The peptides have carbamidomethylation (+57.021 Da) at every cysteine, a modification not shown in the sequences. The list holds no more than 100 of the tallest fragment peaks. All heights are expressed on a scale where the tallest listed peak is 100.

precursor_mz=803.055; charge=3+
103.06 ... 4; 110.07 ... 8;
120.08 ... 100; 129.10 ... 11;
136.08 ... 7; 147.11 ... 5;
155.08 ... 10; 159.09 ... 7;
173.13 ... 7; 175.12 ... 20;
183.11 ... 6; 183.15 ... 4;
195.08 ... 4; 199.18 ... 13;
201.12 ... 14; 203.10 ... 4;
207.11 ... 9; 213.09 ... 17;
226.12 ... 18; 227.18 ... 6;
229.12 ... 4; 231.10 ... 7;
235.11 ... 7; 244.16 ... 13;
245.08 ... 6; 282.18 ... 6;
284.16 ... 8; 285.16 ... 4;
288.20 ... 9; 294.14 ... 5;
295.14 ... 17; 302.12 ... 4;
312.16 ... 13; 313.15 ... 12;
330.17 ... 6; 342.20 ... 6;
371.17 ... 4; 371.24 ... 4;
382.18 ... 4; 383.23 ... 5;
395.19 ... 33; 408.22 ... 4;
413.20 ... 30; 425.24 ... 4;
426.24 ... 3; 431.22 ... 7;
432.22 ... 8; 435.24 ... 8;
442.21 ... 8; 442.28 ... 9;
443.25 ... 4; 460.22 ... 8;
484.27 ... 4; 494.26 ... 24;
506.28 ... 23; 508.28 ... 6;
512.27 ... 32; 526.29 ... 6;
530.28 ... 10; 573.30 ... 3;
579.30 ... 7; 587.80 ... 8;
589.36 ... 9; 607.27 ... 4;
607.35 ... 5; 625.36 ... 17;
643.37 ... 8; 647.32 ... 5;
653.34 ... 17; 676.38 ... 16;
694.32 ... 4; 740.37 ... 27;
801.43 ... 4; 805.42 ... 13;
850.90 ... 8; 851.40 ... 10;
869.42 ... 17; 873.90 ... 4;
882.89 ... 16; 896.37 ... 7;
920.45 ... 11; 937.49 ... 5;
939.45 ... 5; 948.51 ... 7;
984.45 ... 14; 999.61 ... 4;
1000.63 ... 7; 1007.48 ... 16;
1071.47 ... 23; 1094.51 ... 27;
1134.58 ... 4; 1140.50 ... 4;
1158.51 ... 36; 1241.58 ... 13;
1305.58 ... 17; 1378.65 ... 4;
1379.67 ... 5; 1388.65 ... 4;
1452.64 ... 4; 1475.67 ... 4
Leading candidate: ETVTVLPGASFFSSDESFAM[+15.9949]IR
Reliability: high
Other contenders: nothing close
Modified residues: oxidation on M20; Calculated monoisotopic mass: 2406.1413 Da; Explained intensity: 67%; Neutral mass: 2406.143 Da; Order not shown by the fragments: E1-T2, P7-S10
What each peak is: 175.12 is y1; 288.20 is y2; 435.24 is y3; 506.28 is y4; 653.34 is y5; 740.37 is y6; 869.42 is y7; 984.45 is y8; 1071.47 is y9; 1158.51 is y10; 1305.58 is y11; 1452.64 is y12; 882.89 is y16++; 939.45 is y17++; 231.10 is b2; 330.17 is b3; 431.22 is b4; 530.28 is b5; 643.37 is b6; 371.24 is y3-CH4SO; 442.28 is y4-CH4SO; 805.42 is y7-CH4SO; 851.40 is y7-H2O; 920.45 is y8-CH4SO; 1007.48 is y9-CH4SO; 1094.51 is y10-CH4SO; 1140.50 is y10-H2O; 1241.58 is y11-CH4SO; 1388.65 is y12-CH4SO; 1475.67 is y13-CH4SO; 850.90 is y16-CH4SO++; 873.90 is y16-H2O++; 213.09 is b2-H2O; 312.16 is b3-H2O; 413.20 is b4-H2O; 512.27 is b5-H2O; 625.36 is b6-H2O; 937.49 is b10-H2O; 203.10 is a2; 155.08 is internal-PG; 173.13 is internal-TV-CO; 183.11 is internal-TV-H2O; 201.12 is internal-TV; 207.11 is internal-SF-CO; 226.12 is internal-PGA; 235.11 is internal-SF; 245.08 is internal-DE; 313.15 is internal-PGAS; 382.18 is internal-SFF; 460.22 is internal-PGASF; 120.08 is immonium F

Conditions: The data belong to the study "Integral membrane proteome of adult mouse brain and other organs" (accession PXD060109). Organism: Mus musculus. The sample: genotype: wild type; material: forebrain; extract: integral membrane fraction (carbonate-extracted); time: adult. Proteolysis: trypsin.